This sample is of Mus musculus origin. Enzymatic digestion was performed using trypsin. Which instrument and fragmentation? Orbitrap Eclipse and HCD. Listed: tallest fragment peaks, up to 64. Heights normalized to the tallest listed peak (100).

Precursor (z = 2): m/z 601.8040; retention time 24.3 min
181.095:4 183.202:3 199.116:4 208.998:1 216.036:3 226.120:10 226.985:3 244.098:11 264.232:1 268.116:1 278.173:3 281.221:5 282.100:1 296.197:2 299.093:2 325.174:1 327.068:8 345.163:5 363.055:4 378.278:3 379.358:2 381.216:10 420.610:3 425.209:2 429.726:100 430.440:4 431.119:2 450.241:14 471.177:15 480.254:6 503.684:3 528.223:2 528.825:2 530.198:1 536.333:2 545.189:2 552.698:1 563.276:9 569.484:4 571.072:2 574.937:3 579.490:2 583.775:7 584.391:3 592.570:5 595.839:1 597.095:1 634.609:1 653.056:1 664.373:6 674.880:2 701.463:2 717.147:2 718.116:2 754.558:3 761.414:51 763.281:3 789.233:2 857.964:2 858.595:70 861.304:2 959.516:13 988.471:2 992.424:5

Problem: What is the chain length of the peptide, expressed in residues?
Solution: 11 amino acid residues.

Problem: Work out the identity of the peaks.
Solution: y_4 450.241 | y_6 664.373 | y_7 761.414 | y_7++ 381.216 | y_8++ 429.726 | y_9 959.516 | y_9++ 480.254 | b_2 244.098

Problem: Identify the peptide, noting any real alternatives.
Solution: ENTPPTLSSTR (confidence 0.99)

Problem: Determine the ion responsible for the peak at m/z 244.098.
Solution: The ion observed at m/z 244.098 is b_2. It represents the first 2 residues (EN), charge 1+.

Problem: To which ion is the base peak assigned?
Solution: You are looking at y_8++ at m/z 429.726, which corresponds to the last 8 residues (PPTLSSTR), charge 2+.